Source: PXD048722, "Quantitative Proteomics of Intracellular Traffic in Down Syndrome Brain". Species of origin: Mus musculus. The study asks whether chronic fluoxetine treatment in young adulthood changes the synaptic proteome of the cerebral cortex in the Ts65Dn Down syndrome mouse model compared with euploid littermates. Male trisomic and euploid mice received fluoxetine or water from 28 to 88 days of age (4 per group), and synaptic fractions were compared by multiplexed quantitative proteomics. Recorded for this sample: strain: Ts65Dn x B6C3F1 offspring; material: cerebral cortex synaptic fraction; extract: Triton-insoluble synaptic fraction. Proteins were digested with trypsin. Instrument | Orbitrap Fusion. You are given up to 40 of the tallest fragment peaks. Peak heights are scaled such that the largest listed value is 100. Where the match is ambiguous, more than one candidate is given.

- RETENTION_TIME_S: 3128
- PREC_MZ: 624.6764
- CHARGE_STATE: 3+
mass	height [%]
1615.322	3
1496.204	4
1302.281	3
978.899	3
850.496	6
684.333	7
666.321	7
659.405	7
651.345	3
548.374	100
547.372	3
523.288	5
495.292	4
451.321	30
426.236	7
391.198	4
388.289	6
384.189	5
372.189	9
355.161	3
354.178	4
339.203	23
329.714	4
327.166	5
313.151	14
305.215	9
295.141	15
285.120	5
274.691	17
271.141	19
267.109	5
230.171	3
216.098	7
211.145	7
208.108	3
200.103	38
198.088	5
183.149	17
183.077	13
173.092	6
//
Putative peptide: AQATPSQPLQSSQPK[TMTpro]
Assignment confidence: secure
Modifications: a TMTpro tag on K15; Theoretical neutral mass: 1871.0073 Da; Precursor mass error: +0.0 ppm; Share of listed intensity explained: 87%; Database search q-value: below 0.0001; Protein match: AP2-associated protein kinase 1 (Aak1, Q3UHJ0); Protein positions: 420-434; Precursor neutral mass: 1871.007 Da
Matched peaks:
mz,ion
173.092,internal AT
183.077,b2-17
183.149,internal PL-28
198.088,internal SQ-18
200.103,b2
211.145,internal PL
216.098,internal SQ
271.141,b3
274.691,y2^2+
295.141,internal PSQ-18
305.215,cleaved tag
313.151,internal PSQ
339.203,internal QPL
354.178,b4-18
355.161,b4-17
372.189,b4
426.236,internal SQPL
451.321,y1
523.288,internal PSQPL
548.374,y2
651.345,internal PSQPLQ
659.405,y3-17
666.321,b7-18
684.333,b7
850.496,y5